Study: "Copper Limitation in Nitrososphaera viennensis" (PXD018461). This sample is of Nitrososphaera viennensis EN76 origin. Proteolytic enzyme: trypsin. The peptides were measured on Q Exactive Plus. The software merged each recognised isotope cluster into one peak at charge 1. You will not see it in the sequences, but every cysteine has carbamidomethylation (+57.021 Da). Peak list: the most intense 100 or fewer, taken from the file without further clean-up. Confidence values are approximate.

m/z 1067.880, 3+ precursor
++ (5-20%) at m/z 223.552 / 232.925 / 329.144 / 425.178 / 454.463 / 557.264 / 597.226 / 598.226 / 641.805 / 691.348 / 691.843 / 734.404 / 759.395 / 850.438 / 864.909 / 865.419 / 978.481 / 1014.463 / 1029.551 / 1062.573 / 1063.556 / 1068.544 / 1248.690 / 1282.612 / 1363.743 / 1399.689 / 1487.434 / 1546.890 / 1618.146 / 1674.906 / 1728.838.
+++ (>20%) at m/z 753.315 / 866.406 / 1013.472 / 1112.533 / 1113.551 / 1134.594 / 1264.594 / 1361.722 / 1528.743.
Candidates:
1. TGEHGDGVIFVSTVEQAINIATLDKGDKSIS (prob. 90%)
Modifications: none; Theoretical neutral mass: 3200.6201 Da; Share of listed intensity explained: 65%; Cleavages seen: 12 of 30; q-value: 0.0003; Observed mass: 3200.618 Da; Stretches of unproven order: T1-H4, G5-D6, G7-V8, S12-V14, Q16-I18, N19-I20, T22-D24, K25-S31
Labelled peaks: internal EQA at 329.144 | b4+ at 425.178 | b6+ at 597.226 | b13-H2O++ at 641.805 | b14-H2O++ at 691.348 | y7+ at 734.404 | b8+ at 753.315 | b9+ at 866.406 | b10+ at 1013.472 | y10+ at 1063.556 | b11+ at 1112.533 | y11+ at 1134.594 | b13-H2O+ at 1282.612 | y13+ at 1361.722 | b14+ at 1399.689 | b15+ at 1528.743